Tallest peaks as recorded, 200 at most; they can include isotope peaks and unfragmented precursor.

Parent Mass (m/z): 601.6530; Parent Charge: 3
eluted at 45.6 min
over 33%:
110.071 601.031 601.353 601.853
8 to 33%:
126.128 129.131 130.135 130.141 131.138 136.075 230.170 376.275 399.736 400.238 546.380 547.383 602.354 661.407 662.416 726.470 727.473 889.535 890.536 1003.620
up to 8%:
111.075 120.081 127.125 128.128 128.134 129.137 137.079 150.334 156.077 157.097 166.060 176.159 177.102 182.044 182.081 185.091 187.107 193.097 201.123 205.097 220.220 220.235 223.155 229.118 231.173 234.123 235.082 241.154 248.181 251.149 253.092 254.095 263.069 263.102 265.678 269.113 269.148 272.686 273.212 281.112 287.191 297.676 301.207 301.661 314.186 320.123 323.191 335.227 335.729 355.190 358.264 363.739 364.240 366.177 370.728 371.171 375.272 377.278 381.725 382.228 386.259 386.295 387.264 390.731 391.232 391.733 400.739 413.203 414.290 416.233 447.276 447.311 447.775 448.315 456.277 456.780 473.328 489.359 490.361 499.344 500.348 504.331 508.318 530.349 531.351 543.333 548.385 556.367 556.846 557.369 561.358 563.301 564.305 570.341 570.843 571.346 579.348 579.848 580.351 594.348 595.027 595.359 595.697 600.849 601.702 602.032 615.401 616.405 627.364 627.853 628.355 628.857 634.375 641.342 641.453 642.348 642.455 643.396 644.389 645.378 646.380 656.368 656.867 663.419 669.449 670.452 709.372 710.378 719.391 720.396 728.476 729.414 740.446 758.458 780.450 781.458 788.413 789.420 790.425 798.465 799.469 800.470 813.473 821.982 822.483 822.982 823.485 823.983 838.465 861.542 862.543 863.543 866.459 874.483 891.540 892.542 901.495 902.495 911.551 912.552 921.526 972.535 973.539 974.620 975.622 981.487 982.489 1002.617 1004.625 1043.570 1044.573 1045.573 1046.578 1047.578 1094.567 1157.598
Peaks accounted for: y1+ (376.275), y2+ (447.311), y3+ (594.348), y3++ (297.676), y4+ (709.372), y4++ (355.190), b1+ (287.191), b2+ (416.233), b3+ (563.301), b5+ (719.391), b6+ (866.459), b7+ (981.487), b8+ (1094.567), y1-H2O+ (358.264), y3-CH4SO+ (530.349), y3-CH4SO++ (265.678), y4-CH4SO+ (645.378), y4-CH4SO++ (323.191), y5-CH4SO+ (758.458), a6+ (838.465), imm F (120.081), whole tag (230.170), reporter ion (126.128), reporter ion (127.125), reporter ion (128.128), reporter ion (128.134), reporter ion (129.131), reporter ion (129.137), reporter ion (130.135), reporter ion (130.141), reporter ion (131.138), whole tag M+1 (231.173), y1+ M+1 (377.278), y2+ M+1 (448.315), y3-CH4SO+ M+1 (531.351), b3+ M+1 (564.305), y4-CH4SO+ M+1 (646.380), y4+ M+1 (710.378), b5+ M+1 (720.396), b7+ M+1 (982.489)
Best candidate: [+229.1629]-GEFVGFDIDM[+15.9949]AK[+229.1629] [0.90]
Calculated mass: 1801.9326 Da; Backbone bonds with an ion: 10 of 11; Protein's organism: Oceanidesulfovibrio marinus; Stretches of unproven order: V4-G5

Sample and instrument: Derived from Oceanidesulfovibrio marinus. Recorded for this sample: run type: fraction series; strain: CS1; material: cells. Proteins were proteolysed with trypsin. The measurements used Q Exactive Plus as the mass spectrometer and HCD for fragmentation.